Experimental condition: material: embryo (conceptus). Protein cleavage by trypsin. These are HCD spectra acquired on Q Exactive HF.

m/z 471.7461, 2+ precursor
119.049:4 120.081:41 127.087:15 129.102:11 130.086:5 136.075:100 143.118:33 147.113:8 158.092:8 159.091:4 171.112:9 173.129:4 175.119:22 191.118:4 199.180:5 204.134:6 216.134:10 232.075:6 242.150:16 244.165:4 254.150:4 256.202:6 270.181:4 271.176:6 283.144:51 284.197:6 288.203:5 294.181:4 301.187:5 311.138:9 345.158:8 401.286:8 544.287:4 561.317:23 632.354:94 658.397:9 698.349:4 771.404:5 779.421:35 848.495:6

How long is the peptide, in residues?
Peptide length = 7 residues.

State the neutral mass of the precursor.
941.478 Da, i.e. (m/z − 1.00728) × 2.

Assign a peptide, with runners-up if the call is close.
* YFAC[Carbamidomethyl]LLR (0.99)

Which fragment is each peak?
y1 175.119
y2 288.203
y3 401.286
y4 561.317
y5 632.354
y6 779.421
b2 311.138
y1-NH3 158.092
y2-NH3 271.176
y4-NH3 544.287
a2 283.144
internal AC[Carbamidomethyl] 232.075
internal AC[Carbamidomethyl]L 345.158
immonium F 120.081
immonium Y 136.075

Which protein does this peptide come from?
NADH dehydrogenase [ubiquinone] 1 beta subcomplex subunit 9 (NDUFB9, F7CIH7), residues 39 to 45.

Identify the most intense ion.
The signal at m/z 136.075 corresponds to immonium Y, namely the immonium ion of tyrosine.

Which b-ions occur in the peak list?
b2.

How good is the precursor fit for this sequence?
Calc. m/z 471.7469, error -1.8 ppm.